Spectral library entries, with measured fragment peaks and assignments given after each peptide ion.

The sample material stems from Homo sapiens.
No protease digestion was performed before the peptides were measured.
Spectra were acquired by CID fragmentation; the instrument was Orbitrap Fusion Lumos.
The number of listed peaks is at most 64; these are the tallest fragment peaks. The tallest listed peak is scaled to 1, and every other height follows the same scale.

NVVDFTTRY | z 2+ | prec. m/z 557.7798
901.442 -> 1.00 [y7]
933.479 -> 0.66 [b8]
467.243 -> 0.57 [b8^2]
802.373 -> 0.45 [y6]
178.256 -> 0.32
186.124 -> 0.24 [a2]
313.187 -> 0.17 [b3]
458.238 -> 0.17 [b8-H2O^2]
214.119 -> 0.15 [b2]
182.081 -> 0.14 [y1]
178.266 -> 0.13
687.346 -> 0.11 [y5]
540.277 -> 0.11 [y4]
492.741 -> 0.11
720.368 -> 0.09
439.230 -> 0.07 [y3]
453.246 -> 0.07
772.433 -> 0.06
151.144 -> 0.05
428.214 -> 0.04 [b4]
338.182 -> 0.04 [y2]
486.262 -> 0.04
575.282 -> 0.04 [b5]
676.333 -> 0.04 [b6]
883.431 -> 0.04 [y7-H2O]
834.410 -> 0.03
529.346 -> 0.03
345.224 -> 0.03
417.708 -> 0.03
539.765 -> 0.03
165.054 -> 0.03
871.498 -> 0.02
771.352 -> 0.02
784.361 -> 0.02 [y6-H2O]
245.076 -> 0.02
298.202 -> 0.02
451.224 -> 0.02 [y7^2]
449.727 -> 0.02
169.097 -> 0.02
483.736 -> 0.02
777.380 -> 0.02 [b7]
449.233 -> 0.02
715.410 -> 0.02
390.278 -> 0.02
539.366 -> 0.02
436.254 -> 0.02
702.359 -> 0.01
539.279 -> 0.01
343.222 -> 0.01
296.160 -> 0.01 [b3-NH3]
823.482 -> 0.01
445.230 -> 0.01
540.001 -> 0.01
535.278 -> 0.01
759.369 -> 0.01 [b7-H2O]
295.176 -> 0.01 [b3-H2O]
530.260 -> 0.01
621.299 -> 0.01
658.267 -> 0.01
822.480 -> 0.01
344.146 -> 0.01
505.753 -> 0.01
Assignment confidence: secure

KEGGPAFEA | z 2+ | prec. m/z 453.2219
382.221 -> 1.00
435.195 -> 0.39
408.698 -> 0.29 [b8^2]
687.346 -> 0.20 [b7]
816.389 -> 0.14 [b8]
540.277 -> 0.10 [b6]
201.087 -> 0.09 [y2-H2O]
537.340 -> 0.07
763.434 -> 0.07
399.694 -> 0.06 [b8-H2O^2]
178.262 -> 0.05
366.166 -> 0.05 [y3]
418.168 -> 0.04
369.176 -> 0.03
394.698 -> 0.03
227.103 -> 0.03
277.118 -> 0.03
219.098 -> 0.03 [y2]
344.176 -> 0.02 [b7^2]
240.134 -> 0.02 [b2-H2O]
372.188 -> 0.02 [b4]
151.083 -> 0.02
648.300 -> 0.02 [y7]
323.680 -> 0.02
673.276 -> 0.02
426.190 -> 0.02
412.230 -> 0.01
835.333 -> 0.01
688.293 -> 0.01
348.155 -> 0.01 [y3-H2O]
677.367 -> 0.01
Assignment confidence: secure

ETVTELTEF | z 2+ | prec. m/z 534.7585
178.263 -> 1.00
673.340 -> 0.59 [b6]
396.176 -> 0.54 [y3]
903.430 -> 0.31 [b8]
509.260 -> 0.22 [y4]
178.253 -> 0.17
560.256 -> 0.15 [b5]
517.323 -> 0.12
151.146 -> 0.10
655.329 -> 0.09 [b6-H2O]
370.122 -> 0.08
239.094 -> 0.08
166.086 -> 0.08 [y1]
885.415 -> 0.08 [b8-H2O]
221.084 -> 0.07
774.389 -> 0.07 [b7]
542.247 -> 0.06 [b5-H2O]
369.121 -> 0.05
277.118 -> 0.05 [y2-H2O]
516.745 -> 0.05
231.097 -> 0.05 [b2]
756.377 -> 0.04 [b7-H2O]
516.186 -> 0.04
178.248 -> 0.04
429.118 -> 0.04
573.336 -> 0.03
225.043 -> 0.03
295.128 -> 0.03 [y2]
407.230 -> 0.03
661.345 -> 0.03
222.084 -> 0.03
867.409 -> 0.03
368.258 -> 0.02
295.103 -> 0.02
518.668 -> 0.02
499.216 -> 0.02
517.285 -> 0.02
739.350 -> 0.02 [y6]
443.216 -> 0.02
673.273 -> 0.02
296.103 -> 0.01
638.302 -> 0.01 [y5]
559.116 -> 0.01
660.350 -> 0.01
499.253 -> 0.01
490.280 -> 0.01
223.081 -> 0.01
554.416 -> 0.01
396.146 -> 0.01
562.976 -> 0.01
517.200 -> 0.01
431.211 -> 0.01 [b4]
445.140 -> 0.01
516.226 -> 0.01
473.582 -> 0.01
512.225 -> 0.01
518.938 -> 0.01
491.344 -> 0.01
854.499 -> 0.01
536.700 -> 0.01
567.642 -> 0.01
518.263 -> 0.01
297.101 -> 0.01
431.336 -> 0.01
Assignment confidence: secure

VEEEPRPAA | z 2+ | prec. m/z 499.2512
769.384 -> 1.00 [y7]
511.299 -> 0.70 [y5]
229.118 -> 0.43 [b2]
201.123 -> 0.21 [a2]
640.341 -> 0.18 [y6]
454.727 -> 0.11 [b8^2]
358.161 -> 0.10 [b3]
740.357 -> 0.09 [b6]
259.092 -> 0.08 [int EE]
481.242 -> 0.06
258.145 -> 0.06 [y3]
469.193 -> 0.05 [b4-H2O]
751.374 -> 0.05 [y7-H2O]
814.370 -> 0.05
241.082 -> 0.04 [int EE-H2O]
178.258 -> 0.04
459.208 -> 0.03
898.425 -> 0.03 [y8]
414.245 -> 0.03 [y4]
183.113 -> 0.03
388.135 -> 0.03 [int EEE]
376.190 -> 0.03 [y7-H2O^2]
256.153 -> 0.03 [y5^2]
616.293 -> 0.03
449.717 -> 0.02 [y8^2]
340.150 -> 0.02 [b3-H2O]
383.228 -> 0.02
151.086 -> 0.02
385.195 -> 0.02 [y7^2]
440.709 -> 0.02 [y8-H2O^2]
885.406 -> 0.02
285.253 -> 0.02
867.396 -> 0.01
455.702 -> 0.01
370.125 -> 0.01 [int EEE-H2O]
425.687 -> 0.01
880.419 -> 0.01 [y8-H2O]
584.257 -> 0.01 [b5]
457.237 -> 0.01
680.334 -> 0.01
472.921 -> 0.01
Assignment confidence: secure